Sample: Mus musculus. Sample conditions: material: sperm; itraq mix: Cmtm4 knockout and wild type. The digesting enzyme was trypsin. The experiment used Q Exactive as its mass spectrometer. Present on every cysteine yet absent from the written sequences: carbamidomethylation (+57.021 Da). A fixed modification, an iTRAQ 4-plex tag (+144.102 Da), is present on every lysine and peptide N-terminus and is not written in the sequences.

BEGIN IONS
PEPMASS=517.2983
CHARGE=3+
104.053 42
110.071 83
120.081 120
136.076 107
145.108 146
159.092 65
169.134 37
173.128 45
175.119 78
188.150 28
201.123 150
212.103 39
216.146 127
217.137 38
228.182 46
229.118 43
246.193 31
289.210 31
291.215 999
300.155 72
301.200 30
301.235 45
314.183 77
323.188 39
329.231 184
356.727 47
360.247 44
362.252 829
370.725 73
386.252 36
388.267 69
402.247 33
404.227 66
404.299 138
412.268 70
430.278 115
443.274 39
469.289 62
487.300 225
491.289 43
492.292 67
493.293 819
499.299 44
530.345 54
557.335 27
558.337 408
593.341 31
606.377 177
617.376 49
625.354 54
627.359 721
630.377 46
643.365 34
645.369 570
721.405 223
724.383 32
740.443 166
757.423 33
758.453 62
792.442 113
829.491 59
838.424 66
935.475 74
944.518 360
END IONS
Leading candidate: AITGASLADIMAK - 0.99
PTMs: only the fixed ones
Formula: C62[13C]6H120N16[15N]2O20S
Monoisotopic mass: 1548.8789 Da
Cleavages seen: 12 of 12
Protein: Large ribosomal subunit protein eL24 (Rpl24, Q8BP67)
Order not shown by the fragments: none
Peak labels:
  291.215 y1
  362.252 y2
  493.293 y3
  606.377 y4
  721.405 y5
  792.442 y6
  216.146 b1
  329.231 b2
  430.278 b3
  487.300 b4
  558.337 b5
  645.369 b6
  758.453 b7
  829.491 b8
  944.518 b9
  412.268 b3-18
  469.289 b4-18
  627.359 b6-18
  740.443 b7-18
  188.150 a1
  301.235 a2
  530.345 a5
  617.376 a6
  173.128 int(SL-28)
  201.123 int(SL)
  229.118 int(DI)
  300.155 int(LAD)
  104.053 imm. M
  145.108 cleaved tag